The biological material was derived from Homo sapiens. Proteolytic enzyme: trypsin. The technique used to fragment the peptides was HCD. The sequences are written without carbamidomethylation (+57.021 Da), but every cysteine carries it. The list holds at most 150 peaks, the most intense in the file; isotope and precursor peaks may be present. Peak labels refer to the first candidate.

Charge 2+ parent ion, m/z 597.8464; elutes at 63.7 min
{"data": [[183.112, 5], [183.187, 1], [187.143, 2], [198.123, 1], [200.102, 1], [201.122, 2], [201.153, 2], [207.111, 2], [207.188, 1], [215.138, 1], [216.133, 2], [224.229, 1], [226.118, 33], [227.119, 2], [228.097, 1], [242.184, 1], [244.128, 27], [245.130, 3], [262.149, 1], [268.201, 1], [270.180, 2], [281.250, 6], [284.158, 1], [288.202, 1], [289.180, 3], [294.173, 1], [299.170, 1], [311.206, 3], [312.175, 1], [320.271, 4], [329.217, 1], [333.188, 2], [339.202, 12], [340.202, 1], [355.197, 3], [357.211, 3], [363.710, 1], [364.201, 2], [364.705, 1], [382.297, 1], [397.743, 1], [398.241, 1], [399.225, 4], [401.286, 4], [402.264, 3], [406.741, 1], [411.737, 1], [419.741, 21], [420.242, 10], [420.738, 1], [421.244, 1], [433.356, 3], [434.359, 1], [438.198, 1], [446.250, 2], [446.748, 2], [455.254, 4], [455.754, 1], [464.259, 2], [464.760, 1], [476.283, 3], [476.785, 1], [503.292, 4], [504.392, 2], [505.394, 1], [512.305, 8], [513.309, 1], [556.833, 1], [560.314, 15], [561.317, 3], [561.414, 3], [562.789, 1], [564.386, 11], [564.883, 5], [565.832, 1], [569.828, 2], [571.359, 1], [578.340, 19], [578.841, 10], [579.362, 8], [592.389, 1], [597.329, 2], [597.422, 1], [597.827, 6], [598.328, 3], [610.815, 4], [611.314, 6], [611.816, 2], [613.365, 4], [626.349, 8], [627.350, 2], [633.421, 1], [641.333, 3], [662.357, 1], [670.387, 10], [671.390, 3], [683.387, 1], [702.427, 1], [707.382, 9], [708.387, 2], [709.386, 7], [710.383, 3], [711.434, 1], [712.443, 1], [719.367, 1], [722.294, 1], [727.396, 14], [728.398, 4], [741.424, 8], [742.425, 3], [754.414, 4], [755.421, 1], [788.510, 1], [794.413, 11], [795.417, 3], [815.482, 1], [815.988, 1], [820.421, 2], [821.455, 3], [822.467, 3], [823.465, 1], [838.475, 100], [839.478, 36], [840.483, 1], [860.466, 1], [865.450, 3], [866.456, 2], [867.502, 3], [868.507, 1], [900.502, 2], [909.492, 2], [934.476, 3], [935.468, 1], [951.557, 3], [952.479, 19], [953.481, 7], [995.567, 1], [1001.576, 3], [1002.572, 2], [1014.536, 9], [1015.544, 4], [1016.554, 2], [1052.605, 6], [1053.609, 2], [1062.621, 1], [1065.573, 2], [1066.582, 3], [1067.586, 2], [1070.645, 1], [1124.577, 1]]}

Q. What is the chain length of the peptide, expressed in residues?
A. It contains 11 residues.

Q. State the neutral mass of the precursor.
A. Computed: 1193.678 Da. Method: (m/z − 1.00728) × 2.

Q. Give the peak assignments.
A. 187.143 is int TL-CO, 215.138 is int TL, 216.133 is a2, 226.118 is b2-H2O, 227.119 is b2-H2O+i, 244.128 is b2, 245.130 is b2+i, 288.202 is y2, 329.217 is a3, 339.202 is b3-H2O, 340.202 is b3-H2O+i, 357.211 is b3, 401.286 is y3, 419.741 is y8(2+), 420.242 is y8(2+)+i, 438.198 is int PAGPD, 476.283 is y9(2+), 476.785 is y9(2+)+i, 613.365 is y5, 670.387 is y6, 671.390 is y6+i, 741.424 is y7, 742.425 is y7+i, 821.455 is y8-NH3, 838.475 is y8, 839.478 is y8+i, 840.483 is y8+2i, 951.557 is y9, 1052.605 is y10, 1053.609 is y10+i

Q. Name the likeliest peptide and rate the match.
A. (+43.01)-VTLPAGPDILR (99%)

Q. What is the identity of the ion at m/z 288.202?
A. It is y2 at m/z 288.202: the last 2 residues (LR), charge 1+.

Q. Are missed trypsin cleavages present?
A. None were missed.

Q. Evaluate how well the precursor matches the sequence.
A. The calculated m/z comes out at 597.8457, for an error of +1.2 ppm.